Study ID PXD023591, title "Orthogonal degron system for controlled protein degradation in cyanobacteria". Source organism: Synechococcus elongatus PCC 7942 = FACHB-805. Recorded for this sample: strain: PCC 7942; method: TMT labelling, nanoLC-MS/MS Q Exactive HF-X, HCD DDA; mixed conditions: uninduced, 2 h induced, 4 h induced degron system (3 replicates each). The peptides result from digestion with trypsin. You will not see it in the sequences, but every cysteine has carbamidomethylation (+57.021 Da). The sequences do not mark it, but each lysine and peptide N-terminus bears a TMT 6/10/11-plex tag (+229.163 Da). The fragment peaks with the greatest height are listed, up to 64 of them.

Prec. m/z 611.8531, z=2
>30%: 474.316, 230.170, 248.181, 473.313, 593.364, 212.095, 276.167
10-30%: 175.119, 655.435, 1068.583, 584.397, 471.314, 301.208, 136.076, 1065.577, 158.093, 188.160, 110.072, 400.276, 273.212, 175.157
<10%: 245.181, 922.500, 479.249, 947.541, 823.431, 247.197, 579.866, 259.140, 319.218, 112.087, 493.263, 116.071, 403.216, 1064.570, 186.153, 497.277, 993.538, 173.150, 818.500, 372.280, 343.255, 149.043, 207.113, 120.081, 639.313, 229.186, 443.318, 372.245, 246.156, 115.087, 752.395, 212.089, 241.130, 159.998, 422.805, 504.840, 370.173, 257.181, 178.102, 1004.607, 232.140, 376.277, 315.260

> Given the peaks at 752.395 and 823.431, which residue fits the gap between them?
The observed gap, 71.036, agrees with the residue mass of alanine (A), 71.037.

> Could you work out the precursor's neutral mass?
In daltons, 1221.692, from (m/z − 1.00728) × 2.

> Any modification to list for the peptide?
Nope.

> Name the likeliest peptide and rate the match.
1. AVAIAYETR (prob. 0.99)

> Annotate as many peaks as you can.
112.09 (immonium R-NH3), 136.08 (immonium Y), 158.09 (y_1-NH3), 175.12 (y_1), 230.17 (cleaved tag), 259.14 (y_2-NH3), 273.21 (a_1), 276.17 (y_2), 301.21 (b_1), 372.28 (a_2), 400.28 (b_2), 403.22 (y_7-H2O++), 443.32 (a_3), 471.31 (b_3), 584.40 (b_4), 639.31 (y_5), 655.44 (b_5), 752.40 (y_6), 818.50 (b_6), 823.43 (y_7), 922.50 (y_8), 947.54 (b_7)

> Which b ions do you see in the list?
b1, b2, b3, b4, b5, b6 and b7.